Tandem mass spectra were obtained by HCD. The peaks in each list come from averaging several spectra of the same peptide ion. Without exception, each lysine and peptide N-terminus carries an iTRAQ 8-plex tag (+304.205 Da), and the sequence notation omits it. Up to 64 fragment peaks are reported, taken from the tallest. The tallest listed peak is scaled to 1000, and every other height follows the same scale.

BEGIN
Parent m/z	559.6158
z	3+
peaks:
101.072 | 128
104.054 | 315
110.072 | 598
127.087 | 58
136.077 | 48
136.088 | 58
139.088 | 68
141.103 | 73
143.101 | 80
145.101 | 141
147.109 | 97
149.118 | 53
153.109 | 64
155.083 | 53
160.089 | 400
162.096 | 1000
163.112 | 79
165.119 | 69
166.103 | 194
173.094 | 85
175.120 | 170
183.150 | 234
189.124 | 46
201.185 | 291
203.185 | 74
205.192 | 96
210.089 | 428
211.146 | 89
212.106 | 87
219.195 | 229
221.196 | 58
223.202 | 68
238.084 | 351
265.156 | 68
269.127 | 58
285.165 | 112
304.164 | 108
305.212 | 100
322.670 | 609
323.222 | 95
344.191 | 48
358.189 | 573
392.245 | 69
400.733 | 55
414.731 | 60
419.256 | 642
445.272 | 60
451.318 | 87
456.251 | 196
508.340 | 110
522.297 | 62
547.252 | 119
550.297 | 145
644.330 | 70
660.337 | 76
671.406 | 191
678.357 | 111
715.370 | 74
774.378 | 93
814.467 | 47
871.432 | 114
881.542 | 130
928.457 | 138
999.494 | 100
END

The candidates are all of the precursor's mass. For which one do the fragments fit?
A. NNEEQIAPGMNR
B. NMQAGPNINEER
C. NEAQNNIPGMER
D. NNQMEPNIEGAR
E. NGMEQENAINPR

Which one? B, NMQAGPNINEER. For the b and y ions, the match counts are 2 for A, 11 for B, 3 for C, 2 for D and 2 for E.

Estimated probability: 0.99
Peak identities: 101.072 [Q immonium] | 104.054 [M immonium] | 175.120 [y_1] | 269.127 [internal GPN] | 304.164 [y_2] | 305.212 [tag ion] | 419.256 [b_1] | 547.252 [y_4] | 550.297 [b_2] | 660.337 [y_5] | 678.357 [b_3] | 774.378 [y_6] | 871.432 [y_7] | 928.457 [y_8] | 999.494 [y_9]